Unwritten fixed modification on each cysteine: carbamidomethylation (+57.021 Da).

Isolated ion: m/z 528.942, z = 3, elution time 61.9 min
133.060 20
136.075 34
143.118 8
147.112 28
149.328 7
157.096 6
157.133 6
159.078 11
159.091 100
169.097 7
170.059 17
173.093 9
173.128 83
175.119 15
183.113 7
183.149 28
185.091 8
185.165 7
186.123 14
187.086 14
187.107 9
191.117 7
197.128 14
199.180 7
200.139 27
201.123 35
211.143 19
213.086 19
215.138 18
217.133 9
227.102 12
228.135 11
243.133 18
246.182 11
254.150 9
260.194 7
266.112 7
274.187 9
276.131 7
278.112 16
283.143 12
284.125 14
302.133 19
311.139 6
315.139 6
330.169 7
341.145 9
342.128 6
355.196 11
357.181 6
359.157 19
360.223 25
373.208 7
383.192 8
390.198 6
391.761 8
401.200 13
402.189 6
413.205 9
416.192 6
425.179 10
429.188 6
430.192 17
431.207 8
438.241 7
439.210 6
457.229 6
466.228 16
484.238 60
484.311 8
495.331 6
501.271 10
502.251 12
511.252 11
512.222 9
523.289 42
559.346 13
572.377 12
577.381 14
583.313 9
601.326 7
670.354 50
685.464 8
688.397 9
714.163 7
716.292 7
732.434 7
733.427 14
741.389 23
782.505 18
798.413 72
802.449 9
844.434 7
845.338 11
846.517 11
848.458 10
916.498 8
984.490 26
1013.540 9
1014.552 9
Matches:
#1 SLETAVWGAFYNVK: 99%
Elemental formula: C75H109N17O21
Share of listed intensity explained: 53%
Cleavages seen: 12 of 13
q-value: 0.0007
Order not shown by the fragments: S1-L2
Fragment annotation: immonium W 159.091; a2 173.128; y7 798.413; b5-H2O 484.238; y5 670.354; y4 523.289; b2 201.123; immonium Y 136.075; y1 147.112; y8 984.490; y3 360.223; y6 741.389; int(ETA) 302.133; int(LE) 243.133; int(LE-CO) 215.138; int(YN) 278.112; int(ETA-H2O) 284.125; int(ETAV) 401.200; b5 502.251; int(FY-CO) 283.143; y2 246.182; int(FYN) 425.179; b4-H2O 413.205; int(TA) 173.093; b6-H2O 583.313; b4 431.207; b3 330.169; b6 601.326; b8 844.434; b2-H2O 183.113; int(GAF) 276.131; int(FY) 311.139

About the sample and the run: Proteins were digested with trypsin. Mass spectrometer: Orbitrap Fusion Lumos.